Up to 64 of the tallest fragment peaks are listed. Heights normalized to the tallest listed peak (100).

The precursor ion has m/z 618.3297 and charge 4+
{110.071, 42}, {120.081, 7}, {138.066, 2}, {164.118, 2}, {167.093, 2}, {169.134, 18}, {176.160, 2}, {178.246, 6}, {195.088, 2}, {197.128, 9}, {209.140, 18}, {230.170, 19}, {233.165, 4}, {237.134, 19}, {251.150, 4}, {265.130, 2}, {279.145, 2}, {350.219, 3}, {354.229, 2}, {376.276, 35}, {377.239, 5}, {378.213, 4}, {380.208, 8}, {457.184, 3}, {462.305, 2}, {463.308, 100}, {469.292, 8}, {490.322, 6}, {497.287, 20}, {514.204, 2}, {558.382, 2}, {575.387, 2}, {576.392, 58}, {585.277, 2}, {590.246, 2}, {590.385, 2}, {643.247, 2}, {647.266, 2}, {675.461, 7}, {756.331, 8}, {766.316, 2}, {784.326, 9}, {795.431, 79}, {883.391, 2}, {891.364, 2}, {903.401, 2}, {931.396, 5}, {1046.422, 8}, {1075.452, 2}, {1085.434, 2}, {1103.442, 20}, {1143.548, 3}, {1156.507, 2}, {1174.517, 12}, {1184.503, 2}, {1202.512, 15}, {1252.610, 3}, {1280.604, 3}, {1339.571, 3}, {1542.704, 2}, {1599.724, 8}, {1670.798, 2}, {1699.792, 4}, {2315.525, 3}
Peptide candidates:
#1 FLHVPDTFEGHFDGVPVISK[+229.1629] (90%)
Elemental formula: C114[13C]4H173N26[15N]O31 | Monoisotopic mass: 2469.2895 Da | Bond coverage: 9 of 19 | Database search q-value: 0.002 | From protein: Inter-alpha-trypsin inhibitor heavy chain H2 (ITIH2, P19823) | Residues: 223-242 | Protein's organism: Homo sapiens | Stretches of unproven order: F1-V4, P5-G10, F12-D13, V15-P16
Identified fragments:
110.071  imm H
120.081  imm F
167.093  int. GH-CO
169.134  int. VP-CO
195.088  int. GH
197.128  int. VP
209.140  int. HV-CO
230.170  intact tag
233.165  a2+
237.134  int. HV
251.150  int. LH
350.219  int. LHV
376.276  y1+
380.208  b3-H2O+
457.184  int. GHFD
463.308  y2+
469.292  a4+
497.287  b4+
558.382  y3-H2O+
576.392  y3+
590.246  int. PDTFE
647.266  int. PDTFEG
675.461  y4+
1143.548  b10+
1252.610  a11+
1280.604  b11+
1542.704  b13+
1599.724  b14+

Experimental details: Source species: Homo sapiens. Sample details: material: secretome (cell culture supernatant). Digestion of the proteins employed trypsin. Instrument: Q Exactive.